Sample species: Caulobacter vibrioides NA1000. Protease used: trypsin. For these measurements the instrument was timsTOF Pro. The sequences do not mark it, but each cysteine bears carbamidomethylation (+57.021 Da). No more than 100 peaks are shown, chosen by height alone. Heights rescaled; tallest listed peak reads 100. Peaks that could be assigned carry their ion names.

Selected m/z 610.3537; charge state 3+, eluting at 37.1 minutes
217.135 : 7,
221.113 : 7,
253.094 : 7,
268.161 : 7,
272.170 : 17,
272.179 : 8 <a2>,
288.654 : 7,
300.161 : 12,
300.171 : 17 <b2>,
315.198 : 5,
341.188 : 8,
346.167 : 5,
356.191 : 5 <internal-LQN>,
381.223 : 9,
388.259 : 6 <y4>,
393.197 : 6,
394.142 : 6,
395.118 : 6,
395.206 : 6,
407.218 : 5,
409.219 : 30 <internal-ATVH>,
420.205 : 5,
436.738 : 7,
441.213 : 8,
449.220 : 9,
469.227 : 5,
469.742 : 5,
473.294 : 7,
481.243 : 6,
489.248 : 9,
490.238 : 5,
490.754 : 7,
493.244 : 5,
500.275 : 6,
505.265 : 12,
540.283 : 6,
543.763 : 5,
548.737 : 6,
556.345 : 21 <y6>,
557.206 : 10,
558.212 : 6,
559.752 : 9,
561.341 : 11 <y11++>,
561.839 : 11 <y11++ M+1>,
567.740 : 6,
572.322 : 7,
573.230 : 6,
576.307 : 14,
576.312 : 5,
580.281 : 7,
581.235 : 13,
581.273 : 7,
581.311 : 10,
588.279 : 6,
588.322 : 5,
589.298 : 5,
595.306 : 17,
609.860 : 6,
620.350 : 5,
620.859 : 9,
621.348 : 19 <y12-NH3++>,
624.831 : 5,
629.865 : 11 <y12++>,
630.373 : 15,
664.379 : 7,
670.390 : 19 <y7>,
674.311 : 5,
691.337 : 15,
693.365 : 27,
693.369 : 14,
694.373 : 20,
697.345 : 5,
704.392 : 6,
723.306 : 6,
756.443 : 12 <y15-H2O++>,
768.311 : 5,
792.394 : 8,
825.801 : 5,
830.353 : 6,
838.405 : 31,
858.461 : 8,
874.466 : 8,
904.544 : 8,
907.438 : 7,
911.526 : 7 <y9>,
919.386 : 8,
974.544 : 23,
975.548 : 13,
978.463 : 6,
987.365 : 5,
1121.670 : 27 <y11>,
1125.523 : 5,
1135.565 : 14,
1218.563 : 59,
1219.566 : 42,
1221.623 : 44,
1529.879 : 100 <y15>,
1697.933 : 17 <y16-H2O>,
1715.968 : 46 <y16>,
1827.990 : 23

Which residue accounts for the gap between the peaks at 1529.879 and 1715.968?
Gap 186.089: tryptophan (W), residue mass 186.079.

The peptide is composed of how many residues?
It has 17 residues.

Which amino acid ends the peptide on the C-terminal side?
Lysine, symbol K.

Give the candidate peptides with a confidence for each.
IWATVHPLLQNPAVAAK
Confidence: very high, 99%

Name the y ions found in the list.
y4, y6, y7, y9, y11, y12, y15 and y16.

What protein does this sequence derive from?
Alkanesulfonate monooxygenase (CCNA_01227, A0A0H3C8Y1), residues 92 to 108.

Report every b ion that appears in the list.
b2.

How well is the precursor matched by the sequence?
The expected m/z is 610.3526, making the error +1.8 ppm.